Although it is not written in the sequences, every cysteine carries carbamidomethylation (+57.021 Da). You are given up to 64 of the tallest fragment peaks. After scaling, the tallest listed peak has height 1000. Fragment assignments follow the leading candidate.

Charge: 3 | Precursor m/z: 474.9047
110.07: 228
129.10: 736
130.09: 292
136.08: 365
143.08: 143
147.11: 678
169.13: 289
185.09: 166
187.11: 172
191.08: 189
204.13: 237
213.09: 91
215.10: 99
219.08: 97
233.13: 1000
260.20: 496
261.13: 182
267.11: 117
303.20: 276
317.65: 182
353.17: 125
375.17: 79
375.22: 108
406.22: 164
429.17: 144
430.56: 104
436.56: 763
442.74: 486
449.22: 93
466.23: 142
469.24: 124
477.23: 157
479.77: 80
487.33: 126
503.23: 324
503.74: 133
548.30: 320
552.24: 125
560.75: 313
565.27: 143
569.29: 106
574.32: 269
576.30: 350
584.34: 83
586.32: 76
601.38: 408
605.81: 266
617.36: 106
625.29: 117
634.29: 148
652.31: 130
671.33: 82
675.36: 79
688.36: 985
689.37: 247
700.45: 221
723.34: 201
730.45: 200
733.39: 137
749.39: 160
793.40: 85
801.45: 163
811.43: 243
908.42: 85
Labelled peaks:
y1	147.11
y2	204.13
y3	303.20
y6	574.32
y9 2+	479.77
y10 2+	548.30
y11 2+	605.81
y12 3+	436.56
b2	213.09
b9 2+	503.23
b10 2+	560.75
y1-H2O	129.10
y1-NH3	130.09
y2-NH3	187.11
b10-NH3 2+	552.24
a2	185.09
imm. H	110.07
Peptide call: DPDHERVVGDVGK 99%
Mods: none
Chemical formula: C59H95N19O22
Calculated mass: 1421.6899 Da
Precursor error: +1.7 ppm
Bond coverage: 9 of 12
Observed mass: 1421.692 Da
Cleavage: one end was not made by the enzyme
Residues the ladder does not order: E5-V7, V8-G9

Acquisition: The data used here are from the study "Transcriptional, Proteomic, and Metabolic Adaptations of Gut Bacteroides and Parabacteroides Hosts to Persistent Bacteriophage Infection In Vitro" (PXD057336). The digestion used trypsin. Instrument = Orbitrap Exploris 480; fragmentation = HCD.